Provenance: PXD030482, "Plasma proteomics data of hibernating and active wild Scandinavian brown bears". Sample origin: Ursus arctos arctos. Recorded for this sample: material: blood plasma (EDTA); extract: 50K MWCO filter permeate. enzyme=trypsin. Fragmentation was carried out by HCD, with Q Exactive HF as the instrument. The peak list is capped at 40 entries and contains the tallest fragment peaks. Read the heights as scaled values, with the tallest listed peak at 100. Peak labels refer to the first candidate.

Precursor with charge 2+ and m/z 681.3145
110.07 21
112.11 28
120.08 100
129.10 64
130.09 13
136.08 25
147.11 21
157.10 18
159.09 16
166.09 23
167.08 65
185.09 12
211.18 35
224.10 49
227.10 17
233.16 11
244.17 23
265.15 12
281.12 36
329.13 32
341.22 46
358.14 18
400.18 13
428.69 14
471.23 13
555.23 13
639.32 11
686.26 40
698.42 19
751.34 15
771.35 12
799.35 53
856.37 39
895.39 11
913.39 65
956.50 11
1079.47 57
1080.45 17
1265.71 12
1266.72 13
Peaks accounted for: 166.09 y1 +F, 265.15 y2 +V, 329.13 b3 +C(+57.02)PA, 555.23 b5 +PE, 686.26 b6 +M, 799.35 b7 +L, 856.37 b8 +G, 913.39 b9 +G, 1079.47 b11-H2O, 771.35 a7, 157.10 int(PS-CO), 167.08 int(PS-H2O), 185.09 int(PS), 227.10 int(PE), 358.14 int(PEM), 471.23 int(PEML), 639.32 int(PAPEML), 120.08 imm. F
Matches: {"C(+57.02)PAPEMLGGPSVF": 0.98}
Modifications: carbamidomethylation on C1 | Calculated monoisotopic mass: 1360.6155 Da | Matched intensity: 54% | Bonds covered: 8 of 12 | Neutral mass: 1360.614 Da | Specificity: one end was not made by the enzyme | Order not fixed by the main ion series: C1-A3, P4-E5, P10-S11